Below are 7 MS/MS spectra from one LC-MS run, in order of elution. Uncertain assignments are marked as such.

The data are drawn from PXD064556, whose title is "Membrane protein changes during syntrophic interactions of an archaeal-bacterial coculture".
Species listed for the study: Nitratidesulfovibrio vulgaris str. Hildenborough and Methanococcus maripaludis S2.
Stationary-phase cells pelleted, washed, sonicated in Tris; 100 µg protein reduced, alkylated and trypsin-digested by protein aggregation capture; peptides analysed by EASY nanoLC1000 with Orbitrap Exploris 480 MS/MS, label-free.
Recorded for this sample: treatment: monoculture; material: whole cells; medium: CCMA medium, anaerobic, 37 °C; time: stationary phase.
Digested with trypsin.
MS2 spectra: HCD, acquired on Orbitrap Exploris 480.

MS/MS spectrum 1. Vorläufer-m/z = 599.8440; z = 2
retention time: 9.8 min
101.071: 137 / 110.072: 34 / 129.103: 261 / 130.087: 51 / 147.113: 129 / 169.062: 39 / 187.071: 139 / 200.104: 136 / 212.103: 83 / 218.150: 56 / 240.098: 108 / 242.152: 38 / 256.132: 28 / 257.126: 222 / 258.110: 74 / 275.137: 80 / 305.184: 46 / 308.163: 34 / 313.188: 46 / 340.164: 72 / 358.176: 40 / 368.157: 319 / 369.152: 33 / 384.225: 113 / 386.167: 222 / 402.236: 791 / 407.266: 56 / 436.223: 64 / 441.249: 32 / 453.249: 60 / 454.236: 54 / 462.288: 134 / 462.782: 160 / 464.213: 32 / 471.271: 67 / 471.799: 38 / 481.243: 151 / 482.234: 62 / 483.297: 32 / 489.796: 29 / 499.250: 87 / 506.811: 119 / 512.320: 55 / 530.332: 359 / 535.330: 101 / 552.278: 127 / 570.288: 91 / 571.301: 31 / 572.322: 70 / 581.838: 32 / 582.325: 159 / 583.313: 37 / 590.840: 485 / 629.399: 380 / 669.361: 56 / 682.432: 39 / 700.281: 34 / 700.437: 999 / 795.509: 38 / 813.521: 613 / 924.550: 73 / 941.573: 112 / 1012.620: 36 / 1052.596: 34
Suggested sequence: EGAQLAVKPSAK, 99%
Error: +1.4 ppm
Fragment ions:
mz,ion
101.071,imm. Q
129.103,y1-H2O+
130.087,y1-NH3+
147.113,y1+
169.062,b2-H2O+
187.071,b2+
200.104,AQ internal
218.150,y2+
240.098,b3-H2O+
242.152,QL internal
256.132,PSA internal
257.126,GAQ internal
258.110,b3+
305.184,y3+
313.188,AQL internal
358.176,a4+
368.157,b4-H2O+
384.225,y4-H2O+
386.167,b4+
402.236,y4+
407.266,y8++
462.288,y9-H2O++
462.782,y9-NH3++
481.243,b5-H2O+
499.250,b5+
506.811,y10++
512.320,y5-H2O+
530.332,y5+
535.330,y11++
552.278,b6-H2O+
570.288,b6+
590.840,parent-H2O++
629.399,y6+
669.361,b7+
682.432,y7-H2O+
700.437,y7+
795.509,y8-H2O+
813.521,y8+
924.550,y9-NH3+
941.573,y9+
1012.620,y10+
1052.596,y11-NH3+

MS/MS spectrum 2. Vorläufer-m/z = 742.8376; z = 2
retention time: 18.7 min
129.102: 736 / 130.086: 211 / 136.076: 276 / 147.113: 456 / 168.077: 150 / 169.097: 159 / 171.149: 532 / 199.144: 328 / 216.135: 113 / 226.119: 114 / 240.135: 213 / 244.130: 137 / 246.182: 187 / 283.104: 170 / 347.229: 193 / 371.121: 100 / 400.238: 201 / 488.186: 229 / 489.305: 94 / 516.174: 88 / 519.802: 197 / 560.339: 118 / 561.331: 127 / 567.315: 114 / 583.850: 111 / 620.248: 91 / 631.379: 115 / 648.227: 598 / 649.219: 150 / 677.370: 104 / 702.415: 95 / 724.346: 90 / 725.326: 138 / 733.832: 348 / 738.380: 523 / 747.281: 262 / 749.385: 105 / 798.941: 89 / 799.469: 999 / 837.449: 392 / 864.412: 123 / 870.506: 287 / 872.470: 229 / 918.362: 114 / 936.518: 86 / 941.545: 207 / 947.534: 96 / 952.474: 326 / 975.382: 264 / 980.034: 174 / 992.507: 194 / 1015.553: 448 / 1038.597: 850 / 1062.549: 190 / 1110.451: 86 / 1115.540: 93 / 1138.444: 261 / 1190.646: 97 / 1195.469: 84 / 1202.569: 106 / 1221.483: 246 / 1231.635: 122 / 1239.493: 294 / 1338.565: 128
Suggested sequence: QGD[-18.0106]SYDVGNGYTVK, 85%
Error: +1.8 ppm
Fragment ions:
mz,ion
129.102,y1-H2O+
130.086,y1-NH3+
136.076,imm. Y
147.113,y1+
168.077,b2-H2O+
246.182,y2+
283.104,b3+
347.229,y3+
516.174,b5-NH3+
567.315,y5+
648.227,b6+
733.832,parent-H2O++
738.380,y7+
837.449,y8+
918.362,b9+
952.474,y9+
975.382,b10+
1110.451,a11+
1115.540,y10+
1138.444,b11+
1202.569,y11+
1221.483,b12-H2O+
1239.493,b12+
1338.565,b13+

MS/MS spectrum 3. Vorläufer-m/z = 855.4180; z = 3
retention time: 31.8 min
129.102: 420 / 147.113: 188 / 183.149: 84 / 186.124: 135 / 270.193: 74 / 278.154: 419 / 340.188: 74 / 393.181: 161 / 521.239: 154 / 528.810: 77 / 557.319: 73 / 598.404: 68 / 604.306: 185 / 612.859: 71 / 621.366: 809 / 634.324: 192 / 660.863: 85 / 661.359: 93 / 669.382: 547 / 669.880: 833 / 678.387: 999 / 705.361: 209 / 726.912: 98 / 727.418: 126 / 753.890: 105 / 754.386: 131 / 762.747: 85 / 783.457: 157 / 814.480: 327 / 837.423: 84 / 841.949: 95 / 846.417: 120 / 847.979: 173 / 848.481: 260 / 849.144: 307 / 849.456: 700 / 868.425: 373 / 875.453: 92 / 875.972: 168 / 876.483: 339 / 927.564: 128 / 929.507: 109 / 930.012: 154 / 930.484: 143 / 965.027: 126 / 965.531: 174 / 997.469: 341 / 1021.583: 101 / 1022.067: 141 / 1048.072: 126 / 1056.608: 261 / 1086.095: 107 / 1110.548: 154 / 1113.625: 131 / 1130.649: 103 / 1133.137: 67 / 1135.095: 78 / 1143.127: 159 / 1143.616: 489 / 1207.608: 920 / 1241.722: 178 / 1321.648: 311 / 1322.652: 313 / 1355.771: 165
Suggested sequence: no reliable match

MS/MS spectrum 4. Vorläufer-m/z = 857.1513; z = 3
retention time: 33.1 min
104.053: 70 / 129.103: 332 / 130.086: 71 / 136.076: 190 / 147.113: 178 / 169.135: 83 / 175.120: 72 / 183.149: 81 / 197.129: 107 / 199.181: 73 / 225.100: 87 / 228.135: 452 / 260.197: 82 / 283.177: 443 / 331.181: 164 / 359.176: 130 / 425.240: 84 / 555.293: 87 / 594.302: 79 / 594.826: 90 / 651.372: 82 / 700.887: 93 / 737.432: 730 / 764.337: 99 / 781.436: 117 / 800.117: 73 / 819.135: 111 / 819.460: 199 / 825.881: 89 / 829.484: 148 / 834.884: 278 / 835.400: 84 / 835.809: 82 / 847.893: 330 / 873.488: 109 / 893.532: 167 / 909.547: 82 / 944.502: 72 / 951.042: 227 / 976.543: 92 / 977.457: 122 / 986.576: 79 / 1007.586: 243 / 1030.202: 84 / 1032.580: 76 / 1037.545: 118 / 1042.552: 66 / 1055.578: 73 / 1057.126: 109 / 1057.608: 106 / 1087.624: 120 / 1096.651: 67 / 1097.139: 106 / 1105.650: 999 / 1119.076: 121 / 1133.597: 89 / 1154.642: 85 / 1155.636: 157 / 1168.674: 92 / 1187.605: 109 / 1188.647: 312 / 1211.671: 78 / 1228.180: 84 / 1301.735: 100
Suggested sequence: IGGMPVIDKSGVLITTINERDVIK isolated at M+1, 99%
Fragment ions:
mz,ion
104.053,imm. M
129.103,y1-H2O+
130.086,y1-NH3+
147.113,y1+
169.135,PV-CO internal
197.129,PV internal
228.135,b3+
260.197,y2+
331.181,a4+
359.176,b4+
425.240,PVID internal
555.293,b6+
594.826,y10++
651.372,y11++
800.117,y22+++
829.484,y15++
873.488,y7+
893.532,y16++
951.042,y17++
986.576,y8+
1007.586,y18++
1037.545,b11-H2O+
1057.126,y19++
1087.624,y9+
1096.651,y20-H2O++
1097.139,y20-NH3++
1105.650,y20++
1154.642,b12+
1155.636,b12+ isotope
1188.647,y10+
1211.671,b23++
1228.180,y23++
1301.735,y11+

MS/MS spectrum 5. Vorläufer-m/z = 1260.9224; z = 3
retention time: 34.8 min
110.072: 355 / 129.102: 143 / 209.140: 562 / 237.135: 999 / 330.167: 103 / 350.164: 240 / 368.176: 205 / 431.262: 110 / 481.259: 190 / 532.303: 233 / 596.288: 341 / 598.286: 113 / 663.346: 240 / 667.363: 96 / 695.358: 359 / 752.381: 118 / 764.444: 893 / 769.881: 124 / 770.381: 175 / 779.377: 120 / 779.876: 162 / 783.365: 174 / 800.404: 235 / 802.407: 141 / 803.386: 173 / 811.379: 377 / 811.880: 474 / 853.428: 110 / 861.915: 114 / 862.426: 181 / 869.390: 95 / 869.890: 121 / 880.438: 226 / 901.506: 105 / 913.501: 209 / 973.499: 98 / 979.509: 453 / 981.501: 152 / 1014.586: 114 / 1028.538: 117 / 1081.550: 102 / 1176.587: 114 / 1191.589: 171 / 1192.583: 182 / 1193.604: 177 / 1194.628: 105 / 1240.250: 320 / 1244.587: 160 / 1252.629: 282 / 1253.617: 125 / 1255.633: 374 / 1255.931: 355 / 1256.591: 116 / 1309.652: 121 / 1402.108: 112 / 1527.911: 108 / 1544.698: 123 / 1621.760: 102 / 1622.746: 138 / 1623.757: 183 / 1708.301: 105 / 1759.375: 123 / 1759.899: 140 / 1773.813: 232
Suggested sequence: HVMIDVGQVTLDETTTMTADGPM[+15.9949]EYDLHMTNGLK isolated at M+1, 75%; else HVMIDVGQVTLDETTTM[+15.9949]TADGPMEYDLHMTNGLK isolated at M+1, 15%; else HVMIDVGQVTLDETTTMTADGP[+15.9949]MEYDLHMTNGLK isolated at M+1, 10%
The peaks do not settle the modification site.
Fragment ions (top candidate):
mz,ion
110.072,imm. H
129.102,y1-H2O+
209.140,a2+
237.135,b2+
330.167,TLD internal
350.164,b3-H2O+
368.176,b3+
431.262,y4+
481.259,b4+
532.303,y5+
596.288,b5+
663.346,y6+
667.363,a6+
695.358,b6+
752.381,b7+
769.881,b14++
770.381,b14++ isotope
779.377,y14-CH4SO++
779.876,y14-CH4SO++ isotope
800.404,y7+
811.379,y14++
811.880,y14++ isotope
861.915,b16-H2O++
862.426,b8-H2O+
880.438,b8+
913.501,y8+
979.509,b9+
1028.538,y9+
1191.589,y10+
1192.583,y10+ isotope
1621.760,y14+

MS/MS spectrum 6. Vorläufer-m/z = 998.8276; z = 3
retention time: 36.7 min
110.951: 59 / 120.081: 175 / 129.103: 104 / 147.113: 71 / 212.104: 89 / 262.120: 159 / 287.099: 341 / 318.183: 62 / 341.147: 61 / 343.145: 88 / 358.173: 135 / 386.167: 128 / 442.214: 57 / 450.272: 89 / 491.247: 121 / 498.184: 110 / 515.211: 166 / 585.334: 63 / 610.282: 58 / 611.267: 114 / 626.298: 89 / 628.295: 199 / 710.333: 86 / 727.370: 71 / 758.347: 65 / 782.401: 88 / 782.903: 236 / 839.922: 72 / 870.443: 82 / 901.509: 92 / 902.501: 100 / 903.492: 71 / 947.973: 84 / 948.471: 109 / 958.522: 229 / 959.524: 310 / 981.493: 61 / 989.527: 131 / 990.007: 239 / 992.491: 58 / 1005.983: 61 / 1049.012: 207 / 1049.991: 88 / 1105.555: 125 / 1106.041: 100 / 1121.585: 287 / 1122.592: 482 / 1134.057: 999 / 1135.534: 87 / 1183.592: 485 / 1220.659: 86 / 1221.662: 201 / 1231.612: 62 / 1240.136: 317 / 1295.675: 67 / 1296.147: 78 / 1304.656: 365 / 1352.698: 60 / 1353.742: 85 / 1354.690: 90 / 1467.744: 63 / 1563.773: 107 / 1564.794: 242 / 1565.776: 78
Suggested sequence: DGNVELVGLSDMNKDRLNEVSEEFGVK isolated at M+1, 90%
Fragment ions:
mz,ion
120.081,imm. F
129.103,y1-H2O+
147.113,y1+
287.099,b3+
358.173,a4+
386.167,b4+
450.272,y4+
498.184,b5-NH3+
515.211,b5+
610.282,b6-H2O+
611.267,b6-NH3+
628.295,b6+
710.333,b7-NH3+
727.370,b7+
947.973,y16++
948.471,y16++ isotope
992.491,parent-H2O+++
1049.012,y18++
1105.555,y19++
1134.057,y20++
1183.592,y21++
1231.612,y22-NH3++
1240.136,y22++
1296.147,y23-NH3++
1304.656,y23++

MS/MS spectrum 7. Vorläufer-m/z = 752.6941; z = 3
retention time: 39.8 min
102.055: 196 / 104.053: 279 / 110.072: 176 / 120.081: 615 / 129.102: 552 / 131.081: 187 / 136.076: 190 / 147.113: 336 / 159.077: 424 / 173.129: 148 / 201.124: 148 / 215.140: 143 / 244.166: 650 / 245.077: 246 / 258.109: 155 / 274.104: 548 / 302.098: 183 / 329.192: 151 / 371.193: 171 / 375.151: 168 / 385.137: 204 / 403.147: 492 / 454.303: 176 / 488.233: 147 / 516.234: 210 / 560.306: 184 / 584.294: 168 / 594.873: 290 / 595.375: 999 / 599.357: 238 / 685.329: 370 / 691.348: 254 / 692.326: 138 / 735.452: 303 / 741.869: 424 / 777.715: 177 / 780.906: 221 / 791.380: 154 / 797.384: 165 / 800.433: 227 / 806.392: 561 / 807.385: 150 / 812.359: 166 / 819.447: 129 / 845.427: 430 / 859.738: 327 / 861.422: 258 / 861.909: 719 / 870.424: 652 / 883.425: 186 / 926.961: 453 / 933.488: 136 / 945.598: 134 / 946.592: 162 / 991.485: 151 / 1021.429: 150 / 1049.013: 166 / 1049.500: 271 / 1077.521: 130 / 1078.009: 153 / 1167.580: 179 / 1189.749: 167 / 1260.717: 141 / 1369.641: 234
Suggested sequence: TGDELQELSDSFNKMAENVK isolated at M+1, 99%
Fragment ions:
mz,ion
102.055,imm. E
104.053,imm. M
120.081,imm. F
129.102,y1-H2O+
131.081,a2+
147.113,y1+
159.077,b2+
173.129,LS-CO internal
201.124,LS internal
245.077,DE internal
258.109,QE internal
274.104,b3+
302.098,GDE internal
371.193,ELQ internal
375.151,a4+
385.137,b4-H2O+
403.147,b4+
488.233,a5+
516.234,b5+
560.306,y5+
584.294,y10++
685.329,y12++
691.348,y6+
741.869,y13++
797.384,y14-H2O++
806.392,y14++
819.447,y7+
861.422,y15-H2O++
861.909,y15-NH3++
870.424,y15++
926.961,y16++
933.488,y8+
991.485,y17++
1049.013,y18++
1077.521,y19++
1167.580,y10+
1369.641,y12+